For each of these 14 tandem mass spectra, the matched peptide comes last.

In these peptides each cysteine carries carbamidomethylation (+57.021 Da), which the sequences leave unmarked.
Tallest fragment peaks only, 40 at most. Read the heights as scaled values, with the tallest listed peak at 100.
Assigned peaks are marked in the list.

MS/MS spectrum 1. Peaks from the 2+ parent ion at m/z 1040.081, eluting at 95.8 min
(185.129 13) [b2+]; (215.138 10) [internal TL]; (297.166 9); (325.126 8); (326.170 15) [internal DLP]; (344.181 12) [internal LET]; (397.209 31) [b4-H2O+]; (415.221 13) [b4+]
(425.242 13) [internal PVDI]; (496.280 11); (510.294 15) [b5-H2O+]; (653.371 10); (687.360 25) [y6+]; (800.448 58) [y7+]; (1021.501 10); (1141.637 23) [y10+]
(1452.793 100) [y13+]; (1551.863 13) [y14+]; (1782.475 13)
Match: ALETLVPVDIIDLPVGMQR 90%

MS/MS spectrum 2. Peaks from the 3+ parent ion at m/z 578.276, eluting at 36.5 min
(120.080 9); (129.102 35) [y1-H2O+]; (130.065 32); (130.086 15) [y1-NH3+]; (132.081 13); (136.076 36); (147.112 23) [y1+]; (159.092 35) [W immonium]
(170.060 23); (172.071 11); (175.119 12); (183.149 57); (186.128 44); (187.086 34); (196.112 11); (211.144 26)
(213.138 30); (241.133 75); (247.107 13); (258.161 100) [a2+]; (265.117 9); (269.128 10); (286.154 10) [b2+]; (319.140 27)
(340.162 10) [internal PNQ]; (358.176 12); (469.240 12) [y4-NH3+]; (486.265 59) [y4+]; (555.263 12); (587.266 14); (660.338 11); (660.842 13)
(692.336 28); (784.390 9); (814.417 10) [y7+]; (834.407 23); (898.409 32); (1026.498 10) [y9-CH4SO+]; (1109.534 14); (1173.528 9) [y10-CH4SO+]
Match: WVPLM[Oxidation]M[Oxidation]EGRDPNQK 90%

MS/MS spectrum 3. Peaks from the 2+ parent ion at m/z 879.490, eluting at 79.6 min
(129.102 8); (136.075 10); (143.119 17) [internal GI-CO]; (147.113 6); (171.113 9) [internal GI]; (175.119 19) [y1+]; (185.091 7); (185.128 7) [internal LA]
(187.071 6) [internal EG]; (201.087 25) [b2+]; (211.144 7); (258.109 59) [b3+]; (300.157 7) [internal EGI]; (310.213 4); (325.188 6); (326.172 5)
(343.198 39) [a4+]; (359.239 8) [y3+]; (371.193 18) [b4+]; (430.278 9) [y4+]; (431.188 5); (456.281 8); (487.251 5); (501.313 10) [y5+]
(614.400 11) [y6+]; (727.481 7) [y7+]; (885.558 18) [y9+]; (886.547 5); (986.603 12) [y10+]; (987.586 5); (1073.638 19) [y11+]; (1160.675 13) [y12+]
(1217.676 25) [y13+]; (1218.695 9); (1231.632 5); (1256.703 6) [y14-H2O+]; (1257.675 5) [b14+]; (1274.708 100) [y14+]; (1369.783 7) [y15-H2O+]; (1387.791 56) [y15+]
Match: AEGILGGSSTGTLLAAALR 99%

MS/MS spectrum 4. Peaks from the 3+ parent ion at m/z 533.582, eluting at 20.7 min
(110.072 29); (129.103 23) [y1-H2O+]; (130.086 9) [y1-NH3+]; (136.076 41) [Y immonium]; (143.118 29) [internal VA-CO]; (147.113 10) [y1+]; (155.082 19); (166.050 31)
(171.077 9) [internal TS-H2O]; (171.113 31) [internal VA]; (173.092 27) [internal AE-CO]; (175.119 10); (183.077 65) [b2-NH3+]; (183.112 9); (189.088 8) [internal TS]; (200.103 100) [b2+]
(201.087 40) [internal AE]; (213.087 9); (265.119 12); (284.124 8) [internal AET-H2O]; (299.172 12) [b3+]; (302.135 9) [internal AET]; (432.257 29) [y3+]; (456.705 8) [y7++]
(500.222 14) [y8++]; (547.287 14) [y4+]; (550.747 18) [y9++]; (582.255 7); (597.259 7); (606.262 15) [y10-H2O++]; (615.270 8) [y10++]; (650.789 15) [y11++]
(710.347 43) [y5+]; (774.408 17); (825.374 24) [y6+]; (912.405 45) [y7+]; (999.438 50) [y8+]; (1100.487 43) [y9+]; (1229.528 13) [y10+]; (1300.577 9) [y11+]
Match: AQVAETSSDYDREK 99%

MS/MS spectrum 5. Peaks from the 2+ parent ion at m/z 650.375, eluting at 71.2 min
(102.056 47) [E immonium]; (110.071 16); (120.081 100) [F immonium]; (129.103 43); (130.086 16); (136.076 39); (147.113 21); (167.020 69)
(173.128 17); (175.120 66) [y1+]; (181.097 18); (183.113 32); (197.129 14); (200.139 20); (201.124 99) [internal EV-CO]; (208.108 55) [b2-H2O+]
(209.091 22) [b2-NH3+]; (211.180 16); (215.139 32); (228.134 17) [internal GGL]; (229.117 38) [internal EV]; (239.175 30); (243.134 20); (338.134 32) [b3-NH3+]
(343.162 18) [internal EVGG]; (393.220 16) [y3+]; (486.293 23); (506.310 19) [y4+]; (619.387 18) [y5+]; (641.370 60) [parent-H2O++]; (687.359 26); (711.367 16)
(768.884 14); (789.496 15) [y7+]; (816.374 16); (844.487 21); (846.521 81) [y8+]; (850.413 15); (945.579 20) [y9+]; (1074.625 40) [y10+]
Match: QPEVGGLIIFAR 99%

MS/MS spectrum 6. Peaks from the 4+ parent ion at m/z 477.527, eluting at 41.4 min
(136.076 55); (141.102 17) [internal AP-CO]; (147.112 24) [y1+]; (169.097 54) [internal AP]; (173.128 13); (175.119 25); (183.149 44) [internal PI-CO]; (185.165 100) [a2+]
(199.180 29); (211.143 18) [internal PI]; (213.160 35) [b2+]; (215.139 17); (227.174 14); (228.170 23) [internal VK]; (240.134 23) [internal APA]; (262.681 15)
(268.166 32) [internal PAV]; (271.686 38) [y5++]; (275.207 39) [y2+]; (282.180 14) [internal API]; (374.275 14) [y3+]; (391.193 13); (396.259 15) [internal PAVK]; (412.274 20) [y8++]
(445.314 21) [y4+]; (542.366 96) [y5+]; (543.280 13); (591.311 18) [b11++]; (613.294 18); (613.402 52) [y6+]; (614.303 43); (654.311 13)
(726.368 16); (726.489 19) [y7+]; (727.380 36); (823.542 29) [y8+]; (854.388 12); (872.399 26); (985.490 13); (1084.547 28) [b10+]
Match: VLEEKLGDEAPIAPAVKK 99%

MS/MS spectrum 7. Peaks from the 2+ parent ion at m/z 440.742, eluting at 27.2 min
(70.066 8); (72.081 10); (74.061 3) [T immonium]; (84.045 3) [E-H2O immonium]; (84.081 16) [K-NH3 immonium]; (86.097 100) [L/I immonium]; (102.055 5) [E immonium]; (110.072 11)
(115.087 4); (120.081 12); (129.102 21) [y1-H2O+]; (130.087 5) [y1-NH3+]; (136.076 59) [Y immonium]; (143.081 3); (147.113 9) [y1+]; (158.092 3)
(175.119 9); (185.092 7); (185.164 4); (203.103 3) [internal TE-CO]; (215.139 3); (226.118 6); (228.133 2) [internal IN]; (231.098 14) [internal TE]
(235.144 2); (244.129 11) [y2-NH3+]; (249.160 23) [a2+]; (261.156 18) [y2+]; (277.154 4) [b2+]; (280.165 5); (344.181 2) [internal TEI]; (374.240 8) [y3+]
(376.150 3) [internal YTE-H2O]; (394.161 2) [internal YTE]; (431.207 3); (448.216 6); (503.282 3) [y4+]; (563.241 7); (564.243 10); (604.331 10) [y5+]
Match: LYTEINK 95%

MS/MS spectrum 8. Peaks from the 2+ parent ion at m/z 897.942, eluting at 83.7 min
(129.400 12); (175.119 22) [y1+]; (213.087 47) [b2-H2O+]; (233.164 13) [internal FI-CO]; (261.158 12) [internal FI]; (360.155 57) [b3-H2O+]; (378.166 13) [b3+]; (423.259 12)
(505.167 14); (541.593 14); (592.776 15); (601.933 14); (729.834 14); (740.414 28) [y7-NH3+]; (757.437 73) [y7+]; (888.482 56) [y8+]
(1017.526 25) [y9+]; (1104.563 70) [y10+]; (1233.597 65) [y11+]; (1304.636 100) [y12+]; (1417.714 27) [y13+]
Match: ETFIAESEMPALMGLR 99%

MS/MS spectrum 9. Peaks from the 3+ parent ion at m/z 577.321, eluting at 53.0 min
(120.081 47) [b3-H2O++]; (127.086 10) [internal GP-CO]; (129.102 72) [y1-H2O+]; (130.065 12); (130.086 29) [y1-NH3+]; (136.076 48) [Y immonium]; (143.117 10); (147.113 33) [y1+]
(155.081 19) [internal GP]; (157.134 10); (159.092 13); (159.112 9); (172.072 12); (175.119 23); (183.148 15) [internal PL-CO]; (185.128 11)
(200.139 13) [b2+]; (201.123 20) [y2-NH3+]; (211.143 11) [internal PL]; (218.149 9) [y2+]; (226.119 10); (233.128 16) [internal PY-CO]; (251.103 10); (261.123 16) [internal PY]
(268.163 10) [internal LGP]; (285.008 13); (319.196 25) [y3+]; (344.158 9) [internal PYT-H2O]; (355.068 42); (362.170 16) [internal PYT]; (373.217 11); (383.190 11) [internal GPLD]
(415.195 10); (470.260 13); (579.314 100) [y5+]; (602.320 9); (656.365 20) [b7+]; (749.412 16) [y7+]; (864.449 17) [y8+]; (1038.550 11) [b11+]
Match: AKGQTLGPLDGIPYTAK 99%

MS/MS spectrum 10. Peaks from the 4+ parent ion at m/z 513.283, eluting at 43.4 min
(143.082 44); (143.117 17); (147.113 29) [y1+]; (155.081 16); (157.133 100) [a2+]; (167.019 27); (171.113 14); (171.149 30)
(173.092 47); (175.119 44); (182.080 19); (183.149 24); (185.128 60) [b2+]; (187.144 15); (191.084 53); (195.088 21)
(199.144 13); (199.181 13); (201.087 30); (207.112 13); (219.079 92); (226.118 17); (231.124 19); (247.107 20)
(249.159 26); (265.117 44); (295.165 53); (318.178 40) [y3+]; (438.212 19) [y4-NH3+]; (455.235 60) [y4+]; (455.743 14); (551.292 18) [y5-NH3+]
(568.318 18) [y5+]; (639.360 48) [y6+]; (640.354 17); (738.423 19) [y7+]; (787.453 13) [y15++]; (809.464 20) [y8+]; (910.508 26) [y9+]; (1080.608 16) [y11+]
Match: LAEYLDKHGLTAVAIHGNK 99%

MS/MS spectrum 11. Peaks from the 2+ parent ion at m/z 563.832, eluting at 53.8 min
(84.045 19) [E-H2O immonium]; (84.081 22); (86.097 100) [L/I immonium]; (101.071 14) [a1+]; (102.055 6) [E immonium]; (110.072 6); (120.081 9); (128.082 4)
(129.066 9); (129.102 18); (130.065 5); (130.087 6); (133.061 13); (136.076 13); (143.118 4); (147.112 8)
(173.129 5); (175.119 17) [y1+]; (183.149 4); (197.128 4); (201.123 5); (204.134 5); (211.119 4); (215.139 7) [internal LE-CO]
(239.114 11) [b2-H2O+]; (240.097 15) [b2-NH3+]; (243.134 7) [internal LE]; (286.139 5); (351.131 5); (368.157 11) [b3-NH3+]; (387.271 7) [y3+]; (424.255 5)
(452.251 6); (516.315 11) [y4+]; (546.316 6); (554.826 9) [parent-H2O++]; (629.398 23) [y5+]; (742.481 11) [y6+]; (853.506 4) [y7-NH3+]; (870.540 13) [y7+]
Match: QQQILELVR 99%

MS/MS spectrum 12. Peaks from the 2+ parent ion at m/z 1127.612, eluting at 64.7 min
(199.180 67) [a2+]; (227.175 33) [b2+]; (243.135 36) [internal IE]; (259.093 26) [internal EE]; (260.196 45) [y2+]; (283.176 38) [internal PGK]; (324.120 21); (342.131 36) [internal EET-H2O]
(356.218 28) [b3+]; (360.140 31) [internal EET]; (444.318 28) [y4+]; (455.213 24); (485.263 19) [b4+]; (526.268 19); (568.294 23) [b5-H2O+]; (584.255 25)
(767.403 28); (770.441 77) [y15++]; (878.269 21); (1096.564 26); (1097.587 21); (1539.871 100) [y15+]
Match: LIEETEPGKGGEIQITDALLK 90%

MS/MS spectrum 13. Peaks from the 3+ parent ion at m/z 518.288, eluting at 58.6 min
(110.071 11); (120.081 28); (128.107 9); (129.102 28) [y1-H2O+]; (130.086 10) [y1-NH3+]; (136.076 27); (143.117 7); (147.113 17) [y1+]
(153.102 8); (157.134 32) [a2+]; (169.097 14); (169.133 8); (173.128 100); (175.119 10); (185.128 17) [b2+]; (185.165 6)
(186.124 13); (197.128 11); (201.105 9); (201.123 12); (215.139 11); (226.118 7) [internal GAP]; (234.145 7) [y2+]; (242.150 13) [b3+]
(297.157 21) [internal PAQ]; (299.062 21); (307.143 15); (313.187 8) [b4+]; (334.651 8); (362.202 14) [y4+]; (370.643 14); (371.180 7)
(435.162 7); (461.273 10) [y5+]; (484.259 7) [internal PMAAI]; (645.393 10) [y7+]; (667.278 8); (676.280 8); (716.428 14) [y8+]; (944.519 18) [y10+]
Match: ALGAPAQPMAAIVAGSK 99%

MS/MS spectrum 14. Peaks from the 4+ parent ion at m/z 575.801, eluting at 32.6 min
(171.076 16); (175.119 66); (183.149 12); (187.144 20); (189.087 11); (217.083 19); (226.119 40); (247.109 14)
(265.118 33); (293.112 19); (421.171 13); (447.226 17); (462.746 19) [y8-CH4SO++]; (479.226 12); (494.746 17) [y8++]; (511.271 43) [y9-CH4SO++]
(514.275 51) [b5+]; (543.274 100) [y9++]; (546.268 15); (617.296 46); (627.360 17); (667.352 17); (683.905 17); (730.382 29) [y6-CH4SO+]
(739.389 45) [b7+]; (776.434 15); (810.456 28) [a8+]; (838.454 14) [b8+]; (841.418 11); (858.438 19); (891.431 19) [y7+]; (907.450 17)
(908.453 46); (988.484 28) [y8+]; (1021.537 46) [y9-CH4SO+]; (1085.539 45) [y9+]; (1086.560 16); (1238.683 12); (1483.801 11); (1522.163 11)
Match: GRAQTPQVYTIPPPREQM[Oxidation]SK 90%

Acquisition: Digestion was done with trypsin. Fragmentation by HCD; spectra measured on Q Exactive.